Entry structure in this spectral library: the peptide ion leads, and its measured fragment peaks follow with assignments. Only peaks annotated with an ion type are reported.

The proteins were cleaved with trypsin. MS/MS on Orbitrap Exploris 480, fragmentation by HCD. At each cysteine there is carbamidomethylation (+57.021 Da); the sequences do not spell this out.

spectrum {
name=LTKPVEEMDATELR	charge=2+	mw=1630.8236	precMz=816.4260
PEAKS
1) 175.119,1451 (y1+)
2) 187.143,377 (a2+)
3) 197.128,346 (b2-H2O+)
4) 215.138,518 (b2+)
5) 230.149,1517 (int TK)
6) 288.203,707 (y2+)
7) 325.223,599 (b3-H2O+)
8) 343.231,595 (b3+)
9) 589.328,720 (y5+)
10) 645.303,688 (y11++)
11) 700.340,243 (y12-H2O++)
12) 704.354,402 (y6+)
13) 709.351,1966 (y12++)
14) 807.908,410 (parent-NH3++)
15) 835.396,509 (y7+)
16) 964.438,722 (y8+)
17) 1043.505,196 (b9+)
18) 1093.485,1128 (y9+)
19) 1192.555,545 (y10+)
20) 1272.578,257 (y11-NH3+)
21) 1289.603,9999 (y11+)
22) 1417.702,285 (y12+)
}
Probability correct: 90%

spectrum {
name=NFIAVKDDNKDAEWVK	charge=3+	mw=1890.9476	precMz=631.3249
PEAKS
1) 120.081,2729 (imm F)
2) 129.102,3454 (y1-H2O+)
3) 130.086,976 (y1-NH3+)
4) 147.113,2257 (y1+)
5) 157.133,520 (int IA-CO)
6) 159.092,511 (imm W)
7) 185.128,826 (int IA)
8) 234.123,9999 (a2+)
9) 246.181,950 (y2+)
10) 262.118,5034 (b2+)
11) 375.201,2210 (b3+)
12) 432.263,838 (y3+)
13) 446.241,505 (b4+)
14) 495.255,1349 (y8++)
15) 674.329,1893 (y11++)
16) 723.862,1658 (y12++)
17) 747.366,1971 (y6+)
18) 759.382,6074 (y13++)
19) 807.405,537 (y14-NH3++)
20) 815.923,6454 (y14++)
21) 903.458,671 (b8+)
22) 1104.526,566 (y9+)
23) 1219.558,1114 (y10+)
}
Probability correct: 99%

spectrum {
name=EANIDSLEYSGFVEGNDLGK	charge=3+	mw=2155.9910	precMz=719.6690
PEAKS
1) 102.055,1711 (a1+)
2) 120.081,9999 (imm F)
3) 129.102,1385 (y1-H2O+)
4) 136.076,7647 (imm Y)
5) 147.113,1918 (y1+)
6) 201.123,1393 (int SL)
7) 204.134,2162 (y2+)
8) 228.135,974 (int NI)
9) 229.118,970 (int ID)
10) 297.119,1475 (b3-H2O+)
11) 315.129,1157 (b3+)
12) 317.218,1262 (y3+)
13) 603.310,5206 (y6+)
14) 714.338,1185 (y7-H2O+)
15) 732.352,8513 (y7+)
16) 831.420,5200 (y8+)
17) 872.396,1838 (b8+)
18) 978.489,1523 (y9+)
}
Probability correct: 99%

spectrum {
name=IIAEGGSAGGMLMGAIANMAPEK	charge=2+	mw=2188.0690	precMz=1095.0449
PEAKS
1) 147.113,837 (y1+)
2) 199.180,3847 (a2+)
3) 201.087,810 (int AE)
4) 227.103,732 (int PE)
5) 227.175,3852 (b2+)
6) 258.110,854 (int AEG)
7) 298.212,2468 (b3+)
8) 371.193,745 (int IAEG)
9) 373.208,9999 (y3+)
10) 427.256,1008 (b4+)
11) 444.245,4087 (y4+)
12) 575.286,1362 (y5+)
13) 610.322,1124 (b7-H2O+)
14) 628.328,1001 (b7+)
15) 681.355,1071 (b8-H2O+)
16) 689.327,2690 (y6+)
17) 756.389,708 (b9+)
18) 760.363,5107 (y7+)
19) 873.446,2710 (y8+)
20) 944.463,2863 (b11+)
21) 1001.507,7314 (y10+)
22) 1057.527,1180 (b12+)
23) 1132.548,5727 (y11+)
24) 1245.631,4262 (y12+)
25) 1376.677,1404 (y13+)
26) 1433.701,2331 (y14+)
27) 1434.701,2445 (y14+ isotope)
28) 1490.718,6415 (y15+)
29) 1561.749,2355 (y16+)
30) 1648.801,1360 (y17+)
31) 1705.820,1104 (y18+)
32) 1762.836,2414 (y19+)
}
Probability correct: 99%